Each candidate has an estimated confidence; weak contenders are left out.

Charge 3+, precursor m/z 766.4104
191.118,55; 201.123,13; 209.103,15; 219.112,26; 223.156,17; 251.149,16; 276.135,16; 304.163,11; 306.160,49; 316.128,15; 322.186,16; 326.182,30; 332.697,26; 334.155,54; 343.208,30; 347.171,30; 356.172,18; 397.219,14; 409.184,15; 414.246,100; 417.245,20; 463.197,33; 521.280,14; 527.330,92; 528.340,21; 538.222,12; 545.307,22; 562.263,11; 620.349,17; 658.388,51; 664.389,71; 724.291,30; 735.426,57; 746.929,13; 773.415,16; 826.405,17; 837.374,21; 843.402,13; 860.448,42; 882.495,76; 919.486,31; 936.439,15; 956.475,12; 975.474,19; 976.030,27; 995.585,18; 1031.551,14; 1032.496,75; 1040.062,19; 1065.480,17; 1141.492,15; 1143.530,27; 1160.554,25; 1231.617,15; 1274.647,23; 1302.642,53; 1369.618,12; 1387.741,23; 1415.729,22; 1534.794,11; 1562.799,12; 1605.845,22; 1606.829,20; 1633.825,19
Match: AFQITEDRGAAAAIFAHIAPAR (confidence 99%)
Modifications: none
Formula: C103H161N31O29
Calculated monoisotopic mass: 2296.2076 Da
Precursor error: +0.7 ppm
Share of listed intensity explained: 61%
Protein: EF-hand domain-containing protein (LMXM_08_1120, E9AMI2)
Species: Leishmania mexicana
Precursor neutral mass: 2296.209 Da
Residues the ladder does not order: A1-F2, T5-D7, R8-A12, P20-R22
Assigned peaks:
| m/z | ion |
|---|---|
| 414.25 | y(4) |
| 527.33 | y(5) |
| 882.50 | y(8) |
| 664.39 | y(6) |
| 735.43 | y(7) |
| 191.12 | a(2) |
| 1302.64 | b(13) |
| 860.45 | y(17)-NH3++ |
| 919.49 | y(18)++ |
| 343.21 | y(3) |
| 347.17 | b(3) |
| 326.18 | y(3)-NH3 |
| 976.03 | y(19)++ |
| 332.70 | y(6)++ |
| 219.11 | b(2) |
| 1274.65 | a(13) |
| 1387.74 | a(14) |
| 1415.73 | b(14) |
| 1605.85 | a(16) |
| 1633.83 | b(16) |
| 1040.06 | y(20)++ |
| 995.59 | y(9) |
| 356.17 | internal FAH |
| 223.16 | internal HI-CO |
| 276.14 | internal FQ |
| 251.15 | internal HI |
| 322.19 | internal AHI |
| 1231.62 | b(12) |
| 209.10 | internal AH |
| 397.22 | y(4)-NH3 |
| 1031.55 | y(20)-NH3++ |
| 746.93 | y(15)++ |
| 1562.80 | b(15) |
| 1534.79 | a(15) |

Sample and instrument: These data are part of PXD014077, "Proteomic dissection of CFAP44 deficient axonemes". Sample source (organism): Leishmania mexicana MHOM/GT/2001/U1103. Sample details: strain: MHOM/GT/2001/U1103 Cas9 T7; material: flagellar skeletons (axonemes) of promastigotes; genotype: parental (Cas9 T7); extract: detergent- and salt-insoluble flagellar skeleton fraction. Protease: trypsin. Which instrument and fragmentation? Q Exactive and HCD.